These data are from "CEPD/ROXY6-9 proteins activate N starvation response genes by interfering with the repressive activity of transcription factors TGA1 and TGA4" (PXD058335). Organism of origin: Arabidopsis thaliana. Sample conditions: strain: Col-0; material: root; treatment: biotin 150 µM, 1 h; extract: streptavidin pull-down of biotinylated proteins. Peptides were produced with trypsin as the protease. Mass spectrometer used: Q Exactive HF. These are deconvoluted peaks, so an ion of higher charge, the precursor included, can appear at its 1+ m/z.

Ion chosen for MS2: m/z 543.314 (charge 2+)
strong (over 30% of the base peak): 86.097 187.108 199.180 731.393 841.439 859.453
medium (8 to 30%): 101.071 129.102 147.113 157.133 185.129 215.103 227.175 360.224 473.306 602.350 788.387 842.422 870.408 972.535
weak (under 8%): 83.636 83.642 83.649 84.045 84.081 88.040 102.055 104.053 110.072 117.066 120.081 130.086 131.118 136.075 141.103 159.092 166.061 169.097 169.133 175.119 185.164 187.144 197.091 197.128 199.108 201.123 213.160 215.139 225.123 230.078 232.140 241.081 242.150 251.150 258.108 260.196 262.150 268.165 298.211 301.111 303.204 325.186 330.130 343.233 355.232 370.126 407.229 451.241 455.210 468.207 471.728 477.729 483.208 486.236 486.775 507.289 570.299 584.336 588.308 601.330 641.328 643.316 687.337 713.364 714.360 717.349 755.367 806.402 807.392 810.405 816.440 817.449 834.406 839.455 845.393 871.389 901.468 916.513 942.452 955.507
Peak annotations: L/I immonium = 86.097 | a2 = 199.180 | y8 = 859.453 | y8-H2O = 841.439 | y7 = 731.393 | y8-NH3 = 842.422 | b2 = 227.175 | y4 = 360.224 | y9 = 972.535 | Q immonium = 101.071 | y1 = 147.113 | y6 = 602.350 | y5 = 473.306 | y1-H2O = 129.102 | LQ internal = 242.150 | y7-NH3 = 714.360 | y9++ = 486.775 | E-H2O immonium = 84.045 | K-NH3 immonium = 84.081 | y9-NH3 = 955.507 | y1-NH3 = 130.086 | b3 = 355.232 | E immonium = 102.055 | QE internal = 258.108 | y3 = 303.204 | y6-H2O = 584.336
Candidate peptides: {"ILQEEIGGVK": "very high"}
Molecular formula: C48H84N12O16; Intensity explained: 60%; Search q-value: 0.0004; Order taken from the database: G8-V9